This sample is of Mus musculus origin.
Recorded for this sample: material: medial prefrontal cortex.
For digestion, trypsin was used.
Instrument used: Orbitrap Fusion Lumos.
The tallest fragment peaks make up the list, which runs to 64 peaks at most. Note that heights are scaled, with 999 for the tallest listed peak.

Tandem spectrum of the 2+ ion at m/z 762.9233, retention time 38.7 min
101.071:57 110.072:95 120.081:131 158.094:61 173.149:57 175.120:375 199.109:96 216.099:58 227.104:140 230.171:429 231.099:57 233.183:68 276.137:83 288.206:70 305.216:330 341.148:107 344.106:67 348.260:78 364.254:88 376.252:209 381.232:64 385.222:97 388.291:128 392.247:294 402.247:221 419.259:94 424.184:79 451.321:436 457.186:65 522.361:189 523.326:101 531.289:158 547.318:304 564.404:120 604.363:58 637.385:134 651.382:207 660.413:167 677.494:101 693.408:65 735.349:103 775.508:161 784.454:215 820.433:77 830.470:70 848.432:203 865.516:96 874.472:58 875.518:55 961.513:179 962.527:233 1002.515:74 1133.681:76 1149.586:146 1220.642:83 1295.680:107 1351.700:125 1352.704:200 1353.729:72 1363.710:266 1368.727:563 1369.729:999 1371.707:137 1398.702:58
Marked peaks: 175.12 y1 | 288.21 y2 | 402.25 y3 | 531.29 y4 | 874.47 y7 | 1002.52 y8 | 1149.59 y9 | 376.25 b1 | 523.33 b2 | 651.38 b3 | 865.52 b5 | 158.09 y1-NH3 | 385.22 y3-NH3 | 348.26 a1 | 101.07 imm Q | 120.08 imm F | 305.22 cleaved tag
Sequence: (+304.21)-AFQLTEENIR
Chance of being right: 99%
Mods: a TMTpro tag on the N-terminus
Formula: C61[13C]7H110N16[15N]2O21
Mass error: +3.4 ppm
Intensity explained: 24%
From protein: Poly(A) RNA polymerase, mitochondrial (Mtpap, Q9D0D3)
Protein's organism: Mus musculus
Order taken from the database: L4-T5